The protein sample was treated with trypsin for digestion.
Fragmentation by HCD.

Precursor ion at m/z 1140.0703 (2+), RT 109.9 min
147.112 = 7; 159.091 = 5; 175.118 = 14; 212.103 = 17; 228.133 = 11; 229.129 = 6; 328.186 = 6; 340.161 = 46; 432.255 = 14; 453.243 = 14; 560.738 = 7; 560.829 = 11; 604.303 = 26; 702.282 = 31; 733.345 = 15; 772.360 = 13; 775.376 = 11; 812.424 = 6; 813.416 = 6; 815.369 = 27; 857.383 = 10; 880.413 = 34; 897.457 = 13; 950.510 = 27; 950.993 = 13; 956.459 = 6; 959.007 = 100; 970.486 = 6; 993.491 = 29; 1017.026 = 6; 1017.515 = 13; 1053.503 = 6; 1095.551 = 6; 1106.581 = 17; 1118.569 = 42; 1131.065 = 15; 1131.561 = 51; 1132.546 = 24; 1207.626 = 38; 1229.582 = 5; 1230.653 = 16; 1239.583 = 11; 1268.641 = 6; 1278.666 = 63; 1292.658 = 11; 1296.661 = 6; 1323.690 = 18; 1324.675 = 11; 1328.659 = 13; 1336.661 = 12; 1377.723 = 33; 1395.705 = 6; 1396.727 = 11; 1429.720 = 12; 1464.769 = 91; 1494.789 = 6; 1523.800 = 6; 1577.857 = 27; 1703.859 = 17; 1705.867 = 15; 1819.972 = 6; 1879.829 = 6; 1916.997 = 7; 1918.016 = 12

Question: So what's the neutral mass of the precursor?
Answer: By the relation M = (m/z − 1.00728) × 2, M is 2278.126 Da.

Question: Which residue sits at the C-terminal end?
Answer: Lysine [K].

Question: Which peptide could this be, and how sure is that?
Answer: [Carbamyl]-GFDPNQLSVATLLFEGDREK (99%)

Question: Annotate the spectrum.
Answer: 147.112 [y1], 212.103 [int(PN)], 340.161 [int(PNQ)], 432.255 [y3], 453.243 [int(PNQL)], 604.303 [y5], 702.282 [b6], 733.345 [y6], 815.369 [b7], 880.413 [y7], 959.007 [y17(2+)], 993.491 [y8], 1106.581 [y9], 1131.065 [prec-18(2+)], 1131.561 [prec-17(2+)], 1207.626 [y10], 1278.666 [y11], 1377.723 [y12], 1464.769 [y13], 1577.857 [y14], 1916.997 [y17], 1918.016 [y17 iso1]

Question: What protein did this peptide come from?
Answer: Alkyldihydroxyacetonephosphate synthase, peroxisomal (AGPS, O00116), residues 457 to 476.

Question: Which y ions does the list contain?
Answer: y1, y3, y5, y6, y7, y8, y9, y10, y11, y12, y13, y14 and y17.